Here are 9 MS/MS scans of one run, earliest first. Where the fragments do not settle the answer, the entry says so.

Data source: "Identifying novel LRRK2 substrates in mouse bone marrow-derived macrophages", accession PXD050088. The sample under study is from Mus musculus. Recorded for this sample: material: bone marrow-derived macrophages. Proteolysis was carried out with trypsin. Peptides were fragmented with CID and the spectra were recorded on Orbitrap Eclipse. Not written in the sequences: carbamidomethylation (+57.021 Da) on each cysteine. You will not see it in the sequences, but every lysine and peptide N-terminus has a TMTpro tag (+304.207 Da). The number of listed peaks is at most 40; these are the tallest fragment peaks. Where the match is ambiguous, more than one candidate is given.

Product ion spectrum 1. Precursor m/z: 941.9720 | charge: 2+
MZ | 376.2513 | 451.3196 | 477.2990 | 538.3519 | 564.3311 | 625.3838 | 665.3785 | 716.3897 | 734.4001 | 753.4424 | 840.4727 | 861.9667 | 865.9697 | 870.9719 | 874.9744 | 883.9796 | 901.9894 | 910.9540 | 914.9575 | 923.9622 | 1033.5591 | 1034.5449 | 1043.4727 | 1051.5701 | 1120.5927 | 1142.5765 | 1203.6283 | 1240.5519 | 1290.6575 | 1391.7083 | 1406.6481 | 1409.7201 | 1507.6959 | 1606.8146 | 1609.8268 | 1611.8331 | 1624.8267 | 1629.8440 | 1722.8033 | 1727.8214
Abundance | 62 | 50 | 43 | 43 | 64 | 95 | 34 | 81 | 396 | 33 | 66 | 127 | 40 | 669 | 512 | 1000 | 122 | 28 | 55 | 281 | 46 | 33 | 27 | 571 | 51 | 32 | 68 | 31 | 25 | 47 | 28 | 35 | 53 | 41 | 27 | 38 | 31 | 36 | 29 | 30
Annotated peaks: 376.25 (b1+); 451.32 (y1+); 477.30 (b2+); 538.35 (y2+); 564.33 (b3+); 625.38 (y3+); 665.38 (b4+); 734.40 (b5-H3PO4+); 753.44 (y4+); 840.47 (y5+); 1033.56 (y7-H2O+); 1034.54 (y7-NH3+); 1043.47 (b7+); 1051.57 (y7+); 1120.59 (y8-H3PO4+); 1240.55 (b9-H2O+); 1406.65 (y10+); 1409.72 (y11-H3PO4+); 1507.70 (y11+)
Best match: ATSTS[Phospho]PNSQSSK
Match probability: 0.99
Formula: C62[13C]14H130N17[15N]4O31P | Precursor error: -1.9 ppm | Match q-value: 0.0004 | Stretches of unproven order: P6-N7

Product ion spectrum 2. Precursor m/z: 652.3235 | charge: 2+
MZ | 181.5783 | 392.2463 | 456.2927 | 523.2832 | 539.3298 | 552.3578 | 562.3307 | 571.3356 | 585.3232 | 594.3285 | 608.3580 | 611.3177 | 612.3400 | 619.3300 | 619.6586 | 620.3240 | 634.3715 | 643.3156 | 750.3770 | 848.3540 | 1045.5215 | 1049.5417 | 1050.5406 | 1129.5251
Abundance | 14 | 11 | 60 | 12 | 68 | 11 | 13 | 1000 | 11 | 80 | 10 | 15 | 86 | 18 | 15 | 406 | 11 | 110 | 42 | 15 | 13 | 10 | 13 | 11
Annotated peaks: 392.25 (b1+); 456.29 (y4+); 539.33 (y5-CH4SO+); 620.32 (precursor-CH4SO++); 643.32 (precursor-H2O++); 750.38 (b4-H3PO4+); 848.35 (b4+); 1129.53 (b7+)
Best match: SQT[Phospho]M[Oxidation]PALR
Match probability: 0.80
Close rivals: S[Phospho]QTM[Oxidation]PALR 0.05
The fragments leave the site open.

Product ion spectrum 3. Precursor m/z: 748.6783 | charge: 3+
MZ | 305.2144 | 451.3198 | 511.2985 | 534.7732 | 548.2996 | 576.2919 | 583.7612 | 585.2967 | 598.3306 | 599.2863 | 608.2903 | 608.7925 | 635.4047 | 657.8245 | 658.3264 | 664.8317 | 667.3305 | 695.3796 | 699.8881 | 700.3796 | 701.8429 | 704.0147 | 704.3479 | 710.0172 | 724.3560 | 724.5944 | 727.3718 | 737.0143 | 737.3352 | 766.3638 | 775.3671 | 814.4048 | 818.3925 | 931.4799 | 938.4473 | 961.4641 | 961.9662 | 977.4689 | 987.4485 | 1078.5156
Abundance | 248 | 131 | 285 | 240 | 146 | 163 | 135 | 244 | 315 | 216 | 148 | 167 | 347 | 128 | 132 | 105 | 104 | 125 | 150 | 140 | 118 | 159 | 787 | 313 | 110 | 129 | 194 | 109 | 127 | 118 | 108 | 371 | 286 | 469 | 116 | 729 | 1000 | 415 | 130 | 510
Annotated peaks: 305.21 (tag ion); 511.30 (y5+); 534.77 (b7-H3PO4++); 548.30 (b2+); 583.76 (b7++); 585.30 (b8-H3PO4++); 598.33 (y6+); 599.29 (y11-H2O++); 608.29 (y11++); 608.79 (y11++ isotope); 664.83 (y12++); 727.37 (y7+); 814.40 (y8+); 818.39 (b5-H3PO4+); 931.48 (b6-H3PO4+); 977.47 (y9+); 1078.52 (y10+)
Best match: NES[Phospho]NSLHTYSESPAAPR
Match probability: 0.60
Close rivals: NESNS[Phospho]LHTYSESPAAPR 0.40
The fragments leave the site open.

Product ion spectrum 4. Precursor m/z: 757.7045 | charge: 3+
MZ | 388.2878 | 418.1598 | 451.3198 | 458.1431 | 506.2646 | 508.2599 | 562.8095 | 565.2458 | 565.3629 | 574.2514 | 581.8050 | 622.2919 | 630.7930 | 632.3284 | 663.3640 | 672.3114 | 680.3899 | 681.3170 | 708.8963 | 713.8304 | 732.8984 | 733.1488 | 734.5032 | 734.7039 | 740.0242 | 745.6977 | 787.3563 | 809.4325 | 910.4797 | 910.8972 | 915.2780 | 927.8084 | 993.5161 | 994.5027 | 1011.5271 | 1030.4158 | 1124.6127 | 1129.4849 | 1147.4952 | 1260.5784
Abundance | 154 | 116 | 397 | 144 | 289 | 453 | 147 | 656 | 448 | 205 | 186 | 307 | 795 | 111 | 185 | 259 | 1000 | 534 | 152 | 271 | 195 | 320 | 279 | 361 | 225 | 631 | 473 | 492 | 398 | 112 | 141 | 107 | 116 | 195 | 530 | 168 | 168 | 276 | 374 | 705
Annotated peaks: 451.32 (y1+); 506.26 (y6++); 562.81 (y7++); 565.36 (y2+); 663.36 (y3-NH3+); 680.39 (y3+); 809.43 (y4+); 910.48 (y5+); 993.52 (y6-H2O+); 994.50 (y6-NH3+); 1011.53 (y6+); 1030.42 (b7-H2O+); 1124.61 (y7+); 1129.48 (b8-H2O+); 1147.50 (b8+); 1260.58 (b9+)
Best match: SNSNS[Phospho]SSVITTEDNK
Match probability: 0.30
Close rivals: S[Phospho]NSNSSSVITTEDNK 0.30; SNS[Phospho]NSSSVITTEDNK 0.25; SNSNSS[Phospho]SVITTEDNK 0.10
The fragments leave the site open.

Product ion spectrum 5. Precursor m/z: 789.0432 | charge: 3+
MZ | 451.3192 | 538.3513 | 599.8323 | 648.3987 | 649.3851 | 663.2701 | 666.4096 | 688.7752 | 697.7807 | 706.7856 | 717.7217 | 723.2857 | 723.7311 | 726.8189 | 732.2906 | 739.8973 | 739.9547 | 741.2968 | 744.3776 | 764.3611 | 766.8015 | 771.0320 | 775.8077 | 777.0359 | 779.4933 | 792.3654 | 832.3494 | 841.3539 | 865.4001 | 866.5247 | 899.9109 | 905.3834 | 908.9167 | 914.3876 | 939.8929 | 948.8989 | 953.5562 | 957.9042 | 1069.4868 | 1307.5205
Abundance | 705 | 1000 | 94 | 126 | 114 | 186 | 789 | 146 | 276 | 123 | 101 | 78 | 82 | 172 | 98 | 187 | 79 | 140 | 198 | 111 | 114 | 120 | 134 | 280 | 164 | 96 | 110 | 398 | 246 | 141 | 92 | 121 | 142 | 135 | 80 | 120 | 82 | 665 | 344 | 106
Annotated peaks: 451.32 (y1+); 538.35 (y2+); 599.83 (y9++); 648.40 (y3-H2O+); 649.39 (y3-NH3+); 666.41 (y3+); 779.49 (y4+); 866.52 (y5+); 953.56 (y6+); 1069.49 (b7-H3PO4+); 1307.52 (b9-H2O+)
Best match: AQS[Phospho]TDS[Phospho]LGTSSSLQSK
Match probability: 0.50
Close rivals: AQST[Phospho]DS[Phospho]LGTSSSLQSK 0.20; AQS[Phospho]T[Phospho]DSLGTSSSLQSK 0.15
The fragments leave the site open.

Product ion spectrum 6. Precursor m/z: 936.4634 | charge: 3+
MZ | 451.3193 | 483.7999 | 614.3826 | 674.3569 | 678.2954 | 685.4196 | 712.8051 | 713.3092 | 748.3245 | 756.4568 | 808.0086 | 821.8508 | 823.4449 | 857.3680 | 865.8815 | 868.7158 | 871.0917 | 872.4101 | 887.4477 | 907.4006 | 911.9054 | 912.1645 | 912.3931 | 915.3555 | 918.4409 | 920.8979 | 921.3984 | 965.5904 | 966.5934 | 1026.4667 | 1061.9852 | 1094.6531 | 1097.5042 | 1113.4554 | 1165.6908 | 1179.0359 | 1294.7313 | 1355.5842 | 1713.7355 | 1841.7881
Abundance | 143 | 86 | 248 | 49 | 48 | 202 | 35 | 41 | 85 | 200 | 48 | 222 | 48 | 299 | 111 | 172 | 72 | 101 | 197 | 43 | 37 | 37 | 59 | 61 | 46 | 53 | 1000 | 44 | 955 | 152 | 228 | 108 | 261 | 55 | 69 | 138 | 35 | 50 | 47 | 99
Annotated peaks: 451.32 (y1+); 483.80 (y6++); 614.38 (y2+); 674.36 (b3-H3PO4+); 678.30 (b8++); 685.42 (y3+); 712.81 (b9-H2O++); 713.31 (b9-H2O++ isotope); 748.32 (b10-H2O++); 756.46 (y4+); 821.85 (b11++); 857.37 (b12++); 872.41 (b13-H3PO4++); 912.39 (b13-H2O++); 921.40 (b13++); 966.59 (y6+); 1026.47 (b15++); 1061.99 (b16++); 1094.65 (y7+); 1097.50 (b17++); 1113.46 (b6+); 1165.69 (y8+); 1179.04 (b18++); 1294.73 (y9+); 1355.58 (b8+); 1713.74 (b12+); 1841.79 (b13+)
Best match: HYS[Phospho]PEDELSAEAQPIAAYK
Match probability: 0.75
Close rivals: HY[Phospho]SPEDELSAEAQPIAAYK 0.25
The fragments leave the site open.

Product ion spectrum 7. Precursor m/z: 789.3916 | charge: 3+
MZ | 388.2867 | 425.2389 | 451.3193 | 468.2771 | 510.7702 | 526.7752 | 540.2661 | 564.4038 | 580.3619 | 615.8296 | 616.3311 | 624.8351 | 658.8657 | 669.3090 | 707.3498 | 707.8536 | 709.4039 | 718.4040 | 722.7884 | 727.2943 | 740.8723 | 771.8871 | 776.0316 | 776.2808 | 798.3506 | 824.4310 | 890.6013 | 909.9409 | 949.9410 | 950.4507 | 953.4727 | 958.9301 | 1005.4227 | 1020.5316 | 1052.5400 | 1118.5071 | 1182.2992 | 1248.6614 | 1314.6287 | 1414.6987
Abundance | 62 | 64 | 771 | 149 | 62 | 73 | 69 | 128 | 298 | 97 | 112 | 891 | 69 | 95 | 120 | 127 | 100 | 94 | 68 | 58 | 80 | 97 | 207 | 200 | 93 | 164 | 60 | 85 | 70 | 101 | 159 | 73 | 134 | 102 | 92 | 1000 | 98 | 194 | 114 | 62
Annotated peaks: 425.24 (internal-PVVE); 451.32 (y1+); 468.28 (b1+); 526.78 (y6++); 540.27 (internal-PVVED); 580.36 (y2+); 615.83 (y8-H2O++); 616.33 (y8-H2O++ isotope); 624.84 (y8++); 669.31 (internal-PVVEDE); 709.40 (y3+); 824.43 (y4+); 949.94 (y14++); 950.45 (y14++ isotope); 953.47 (y5+); 1005.42 (b6+); 1020.53 (b7-H3PO4+); 1052.54 (y6+); 1118.51 (b7+); 1248.66 (y8+); 1314.63 (b9+)
Best match: YPSGS[Phospho]EIPVVEDEEK
Match probability: 0.50
Close rivals: YPS[Phospho]GSEIPVVEDEEK 0.45
The fragments leave the site open.

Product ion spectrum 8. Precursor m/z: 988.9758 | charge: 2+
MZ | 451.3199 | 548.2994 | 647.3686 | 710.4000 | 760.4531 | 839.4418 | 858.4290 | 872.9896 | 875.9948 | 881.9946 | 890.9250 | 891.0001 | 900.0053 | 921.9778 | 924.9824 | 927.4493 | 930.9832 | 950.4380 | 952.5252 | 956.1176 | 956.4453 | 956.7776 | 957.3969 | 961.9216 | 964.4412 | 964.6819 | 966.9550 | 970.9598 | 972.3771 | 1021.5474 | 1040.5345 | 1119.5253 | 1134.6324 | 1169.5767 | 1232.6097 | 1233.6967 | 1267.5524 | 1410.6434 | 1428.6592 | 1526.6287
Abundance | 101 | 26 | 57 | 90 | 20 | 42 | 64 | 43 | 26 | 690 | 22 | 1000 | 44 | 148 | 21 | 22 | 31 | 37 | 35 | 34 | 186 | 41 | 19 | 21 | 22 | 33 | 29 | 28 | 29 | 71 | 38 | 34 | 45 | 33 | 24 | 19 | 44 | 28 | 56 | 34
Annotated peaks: 451.32 (y1+); 548.30 (b3-H3PO4+); 647.37 (b4-H3PO4+); 710.40 (y4+); 760.45 (b5-H3PO4+); 839.44 (y5+); 858.43 (b5+); 927.45 (b6-H3PO4+); 952.53 (y6+); 1021.55 (y7-H3PO4+); 1040.53 (b7-H3PO4+); 1119.53 (y7+); 1134.63 (y8-H3PO4+); 1169.58 (b8-H3PO4+); 1232.61 (y8+); 1233.70 (y9-H3PO4+); 1267.55 (b8+); 1428.66 (b11-H3PO4+); 1526.63 (b11+)
Best match: S[Phospho]SSVLS[Phospho]LEGSDK
Match probability: 0.45
Close rivals: SSS[Phospho]VLS[Phospho]LEGSDK 0.25; SS[Phospho]SVLS[Phospho]LEGSDK 0.25
The fragments leave the site open.

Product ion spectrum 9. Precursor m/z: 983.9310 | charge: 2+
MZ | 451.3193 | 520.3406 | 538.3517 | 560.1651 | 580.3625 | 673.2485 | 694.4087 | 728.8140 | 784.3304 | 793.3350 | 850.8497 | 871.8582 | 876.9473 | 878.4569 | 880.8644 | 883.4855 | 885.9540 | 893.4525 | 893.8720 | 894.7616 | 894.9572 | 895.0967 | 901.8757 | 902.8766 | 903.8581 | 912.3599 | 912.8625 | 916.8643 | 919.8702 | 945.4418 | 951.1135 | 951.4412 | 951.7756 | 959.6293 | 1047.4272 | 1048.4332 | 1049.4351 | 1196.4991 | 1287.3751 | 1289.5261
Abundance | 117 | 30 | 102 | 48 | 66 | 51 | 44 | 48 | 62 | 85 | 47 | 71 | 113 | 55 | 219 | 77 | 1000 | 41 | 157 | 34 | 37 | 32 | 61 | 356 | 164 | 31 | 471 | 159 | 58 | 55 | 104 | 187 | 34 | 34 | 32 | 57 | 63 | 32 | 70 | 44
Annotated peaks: 451.32 (y1+); 580.36 (y2+); 694.41 (b3+); 878.46 (b5-H3PO4+); 893.45 (y5-H3PO4+); 1289.53 (b8-H3PO4+)
Best match: FLES[Phospho]DS[Phospho]EDEK
Match probability: 0.90
Formula: C66[13C]14H127N13[15N]4O35P2 | Precursor error: -1.6 ppm | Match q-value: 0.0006 | Stretches of unproven order: F1-E3, S4-D8